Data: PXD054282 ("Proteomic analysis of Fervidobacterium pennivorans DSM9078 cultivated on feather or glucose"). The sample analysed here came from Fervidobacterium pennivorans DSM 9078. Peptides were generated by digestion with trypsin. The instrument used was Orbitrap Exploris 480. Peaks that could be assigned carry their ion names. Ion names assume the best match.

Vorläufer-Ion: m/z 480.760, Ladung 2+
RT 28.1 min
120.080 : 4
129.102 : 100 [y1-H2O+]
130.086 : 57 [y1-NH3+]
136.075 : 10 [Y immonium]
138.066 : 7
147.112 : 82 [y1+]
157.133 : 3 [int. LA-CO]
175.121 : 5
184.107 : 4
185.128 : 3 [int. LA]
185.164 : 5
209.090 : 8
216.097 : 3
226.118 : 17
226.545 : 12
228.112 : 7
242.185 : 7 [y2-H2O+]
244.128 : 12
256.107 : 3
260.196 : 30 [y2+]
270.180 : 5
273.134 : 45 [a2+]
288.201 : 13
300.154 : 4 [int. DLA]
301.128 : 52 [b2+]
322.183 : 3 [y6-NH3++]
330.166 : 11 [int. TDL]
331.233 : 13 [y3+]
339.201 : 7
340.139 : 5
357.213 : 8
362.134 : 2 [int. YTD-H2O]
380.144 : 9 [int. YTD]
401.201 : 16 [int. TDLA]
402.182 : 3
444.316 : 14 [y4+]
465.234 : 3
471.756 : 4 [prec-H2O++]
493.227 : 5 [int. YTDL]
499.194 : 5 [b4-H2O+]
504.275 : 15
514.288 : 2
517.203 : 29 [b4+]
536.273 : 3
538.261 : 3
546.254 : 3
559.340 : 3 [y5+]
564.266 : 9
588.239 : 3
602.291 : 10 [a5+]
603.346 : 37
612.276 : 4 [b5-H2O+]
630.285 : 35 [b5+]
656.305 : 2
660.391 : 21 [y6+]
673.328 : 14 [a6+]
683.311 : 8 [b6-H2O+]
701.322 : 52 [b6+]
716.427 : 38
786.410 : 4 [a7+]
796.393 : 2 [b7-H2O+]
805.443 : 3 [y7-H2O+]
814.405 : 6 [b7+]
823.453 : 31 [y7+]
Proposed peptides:
1. HYTDLALK - 99%
Modified residues: none | Elemental formula: C44H69N11O13 | Monoisotopic mass: 959.5076 Da | Explained intensity: 74% | Precursor neutral mass: 959.505 Da | Order not shown by the fragments: none